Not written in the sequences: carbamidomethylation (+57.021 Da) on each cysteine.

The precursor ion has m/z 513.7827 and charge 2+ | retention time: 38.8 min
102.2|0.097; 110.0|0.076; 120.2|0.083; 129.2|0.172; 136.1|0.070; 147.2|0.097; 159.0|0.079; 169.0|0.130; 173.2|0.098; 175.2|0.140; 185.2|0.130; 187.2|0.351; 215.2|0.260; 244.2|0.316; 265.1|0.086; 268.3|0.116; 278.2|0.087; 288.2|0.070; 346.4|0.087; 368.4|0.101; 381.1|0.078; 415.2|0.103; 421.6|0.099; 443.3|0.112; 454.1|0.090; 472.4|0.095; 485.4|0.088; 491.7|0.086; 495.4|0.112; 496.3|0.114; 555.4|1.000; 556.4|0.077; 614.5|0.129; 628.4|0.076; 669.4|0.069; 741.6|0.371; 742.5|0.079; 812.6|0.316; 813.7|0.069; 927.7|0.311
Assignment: VDAGEPAVIR
Estimated confidence: 0.99
Alternatives: none
Monoisotopic mass: 1025.5506 Da
Error: +0.3 ppm
Matched intensity: 53%
Cleavages seen: 6 of 9
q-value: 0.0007
Protein: Glutamate--tRNA ligase (gltX, Q9RX30)
Protein positions: 148-157
Order not shown by the fragments: G4-E5, P6-V8
Assignments: 555.4 (y5), 741.6 (y7), 187.2 (a2), 812.6 (y8), 927.7 (y9), 215.2 (b2), 175.2 (y1), 268.3 (b3-H2O), 472.4 (b5), 742.5 (y7 13C), 556.4 (y5 13C), 288.2 (y2), 813.7 (y8 13C)

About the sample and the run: The proteins had been digested by trypsin. Fragment ions were generated by HCD. Fragment m/z values are accurate only to about 0.5.